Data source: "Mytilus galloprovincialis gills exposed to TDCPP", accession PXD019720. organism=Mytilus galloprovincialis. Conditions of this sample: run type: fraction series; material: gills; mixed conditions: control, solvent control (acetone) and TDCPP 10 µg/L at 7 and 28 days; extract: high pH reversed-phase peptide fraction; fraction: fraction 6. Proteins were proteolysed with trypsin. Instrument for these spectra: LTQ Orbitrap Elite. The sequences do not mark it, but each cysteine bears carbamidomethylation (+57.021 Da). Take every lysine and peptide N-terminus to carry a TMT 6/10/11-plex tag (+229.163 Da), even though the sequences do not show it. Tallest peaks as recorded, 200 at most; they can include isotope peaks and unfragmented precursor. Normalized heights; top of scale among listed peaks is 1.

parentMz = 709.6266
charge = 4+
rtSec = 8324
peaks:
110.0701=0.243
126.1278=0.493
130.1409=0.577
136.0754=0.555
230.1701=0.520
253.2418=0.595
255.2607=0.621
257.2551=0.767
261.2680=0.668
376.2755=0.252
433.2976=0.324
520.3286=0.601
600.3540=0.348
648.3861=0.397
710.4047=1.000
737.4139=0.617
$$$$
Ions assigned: imm H 110.0701, tag reporter 126.1278, tag reporter 130.1409, imm Y 136.0754, tag ion 230.1701, y1 376.2755, y2 433.2976, y3 520.3286, b3 600.3540, y4 648.3861, b4 737.4139
Ranking:
  ELQHPNIIQYYGCTLQQSGK [probable, 90%]
Formula: C120[13C]8H201N31[15N]2O37S; Theoretical neutral mass: 2834.4791 Da; Precursor error: -0.6 ppm; Matched intensity: 57%; Bonds covered: 6 of 19; Protein match: Receptor-interacting serine/threonine-protein kinase 5 (MGAL_10B022199, A0A8B6D3Z5); Taxon: Mytilus galloprovincialis; Precursor neutral mass: 2834.477 Da; Residues the ladder does not order: E1-Q3, P5-Q16